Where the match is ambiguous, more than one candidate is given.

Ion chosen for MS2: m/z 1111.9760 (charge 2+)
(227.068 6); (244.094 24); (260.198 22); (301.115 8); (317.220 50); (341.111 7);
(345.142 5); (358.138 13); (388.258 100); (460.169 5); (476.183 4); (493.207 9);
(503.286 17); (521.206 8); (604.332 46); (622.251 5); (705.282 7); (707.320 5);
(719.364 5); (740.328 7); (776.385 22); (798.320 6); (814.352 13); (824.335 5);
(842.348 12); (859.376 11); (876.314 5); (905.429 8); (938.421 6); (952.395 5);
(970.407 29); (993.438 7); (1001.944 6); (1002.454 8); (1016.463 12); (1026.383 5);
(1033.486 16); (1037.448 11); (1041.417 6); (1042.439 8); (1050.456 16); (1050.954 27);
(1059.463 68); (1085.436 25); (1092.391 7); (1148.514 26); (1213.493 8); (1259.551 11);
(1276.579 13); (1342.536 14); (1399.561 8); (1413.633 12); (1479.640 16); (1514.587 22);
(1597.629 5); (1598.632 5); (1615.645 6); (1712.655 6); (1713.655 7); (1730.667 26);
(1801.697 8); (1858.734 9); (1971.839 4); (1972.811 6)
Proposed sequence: unidentified

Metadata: The sample is from Homo sapiens. Recorded for this sample: material: postmortem brain; clinical group: progressive supranuclear palsy; treatment: pull-down with T18 anti-misfolded tau antibody. The digesting enzyme was trypsin. Mass spectrometer Q Exactive, fragmentation HCD.